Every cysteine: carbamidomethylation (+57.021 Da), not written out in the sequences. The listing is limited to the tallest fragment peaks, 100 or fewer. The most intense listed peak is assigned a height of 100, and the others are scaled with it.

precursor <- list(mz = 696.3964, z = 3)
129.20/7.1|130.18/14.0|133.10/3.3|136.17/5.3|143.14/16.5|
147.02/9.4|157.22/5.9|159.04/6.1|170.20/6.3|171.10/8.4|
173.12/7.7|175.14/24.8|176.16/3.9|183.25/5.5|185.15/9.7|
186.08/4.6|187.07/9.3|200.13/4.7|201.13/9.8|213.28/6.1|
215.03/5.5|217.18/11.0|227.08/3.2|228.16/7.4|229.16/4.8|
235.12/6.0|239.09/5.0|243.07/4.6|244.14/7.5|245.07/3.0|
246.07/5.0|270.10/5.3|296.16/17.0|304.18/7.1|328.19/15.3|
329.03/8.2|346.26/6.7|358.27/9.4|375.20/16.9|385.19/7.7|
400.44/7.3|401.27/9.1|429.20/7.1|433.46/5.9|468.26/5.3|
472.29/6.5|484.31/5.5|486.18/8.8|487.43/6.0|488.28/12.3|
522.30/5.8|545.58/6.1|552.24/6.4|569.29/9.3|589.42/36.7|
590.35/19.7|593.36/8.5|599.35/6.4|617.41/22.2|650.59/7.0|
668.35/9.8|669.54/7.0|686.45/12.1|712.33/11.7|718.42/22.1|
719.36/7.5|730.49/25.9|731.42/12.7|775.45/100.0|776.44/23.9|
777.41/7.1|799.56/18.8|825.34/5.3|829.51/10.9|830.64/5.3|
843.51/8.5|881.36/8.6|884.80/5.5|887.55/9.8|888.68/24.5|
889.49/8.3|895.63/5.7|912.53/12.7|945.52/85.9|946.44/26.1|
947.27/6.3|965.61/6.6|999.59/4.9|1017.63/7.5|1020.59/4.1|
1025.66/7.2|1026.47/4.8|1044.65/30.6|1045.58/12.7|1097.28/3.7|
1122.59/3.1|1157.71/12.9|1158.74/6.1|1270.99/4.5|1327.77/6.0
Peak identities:
mz,ion
175.14,y1
304.18,y2
375.20,y3
488.28,y4
589.42,y5
718.42,y6
775.45,y7
945.52,y9
1044.65,y10
1157.71,y11
1327.77,y13
887.55,y17^2
201.13,b2
358.27,y3-NH3
183.25,b2-H2O
296.16,b3-H2O
799.56,b8-H2O
912.53,b9-H2O
1025.66,b10-H2O
173.12,a2
719.36,y6 13C
776.44,y7 13C
946.44,y9 13C
1026.47,b10-H2O 13C
1045.58,y10 13C
1158.74,y11 13C
Suggested sequence: LSIPFTTGLLVGIGETLAER
Estimated confidence: 99%
Mods: none
Elemental formula: C95H159N23O29
Calculated mass: 2086.1674 Da
Bonds covered: 13 of 19
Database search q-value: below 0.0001

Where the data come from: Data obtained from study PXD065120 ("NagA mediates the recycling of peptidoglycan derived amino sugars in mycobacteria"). Species sampled: Mycolicibacterium smegmatis. The sample: material: whole cells; medium: Middlebrook 7H9; time: mid-exponential phase (OD600 0.8); genotype: wild type. Protein digestion was performed with trypsin. Data were collected on Orbitrap Fusion. Fragment m/z values are accurate only to about 0.5.